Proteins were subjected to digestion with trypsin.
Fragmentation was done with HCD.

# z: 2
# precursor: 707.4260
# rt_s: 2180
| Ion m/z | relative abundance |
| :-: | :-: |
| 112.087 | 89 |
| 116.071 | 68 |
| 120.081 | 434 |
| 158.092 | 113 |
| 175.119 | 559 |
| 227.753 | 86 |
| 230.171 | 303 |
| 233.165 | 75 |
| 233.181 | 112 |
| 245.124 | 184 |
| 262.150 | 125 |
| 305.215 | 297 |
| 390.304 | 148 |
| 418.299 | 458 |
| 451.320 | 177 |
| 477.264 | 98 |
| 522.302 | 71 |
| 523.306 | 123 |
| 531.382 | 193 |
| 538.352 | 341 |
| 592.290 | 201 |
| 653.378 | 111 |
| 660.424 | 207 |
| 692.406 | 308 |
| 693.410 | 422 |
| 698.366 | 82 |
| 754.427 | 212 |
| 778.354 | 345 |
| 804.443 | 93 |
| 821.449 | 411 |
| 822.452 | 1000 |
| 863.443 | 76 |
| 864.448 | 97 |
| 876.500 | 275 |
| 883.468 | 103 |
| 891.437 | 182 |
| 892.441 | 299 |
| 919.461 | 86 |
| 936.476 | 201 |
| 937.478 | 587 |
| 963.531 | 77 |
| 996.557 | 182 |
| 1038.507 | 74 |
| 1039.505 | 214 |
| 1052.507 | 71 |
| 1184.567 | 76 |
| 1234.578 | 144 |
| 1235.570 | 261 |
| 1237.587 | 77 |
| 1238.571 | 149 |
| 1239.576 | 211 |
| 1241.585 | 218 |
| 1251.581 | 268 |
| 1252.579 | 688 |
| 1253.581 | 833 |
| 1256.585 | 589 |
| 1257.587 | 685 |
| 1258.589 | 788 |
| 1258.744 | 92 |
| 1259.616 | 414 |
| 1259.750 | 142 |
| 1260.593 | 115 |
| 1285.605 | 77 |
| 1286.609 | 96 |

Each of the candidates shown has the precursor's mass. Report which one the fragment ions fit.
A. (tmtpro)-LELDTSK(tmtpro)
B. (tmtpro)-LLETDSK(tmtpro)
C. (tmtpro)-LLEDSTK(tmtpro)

It's B: (tmtpro)-LLETDSK(tmtpro).

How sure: 85%
Competing matches: (tmtpro)-LIETDSK(tmtpro) (prob. 10%)
Fragment assignments for the first candidate: [(451.320, "y1"), (538.352, "y2"), (653.378, "y3"), (754.427, "y4"), (883.468, "y5"), (996.557, "y6"), (418.299, "b1"), (531.382, "b2"), (660.424, "b3"), (876.500, "b5"), (963.531, "b6"), (390.304, "a1"), (305.215, "cleaved tag")]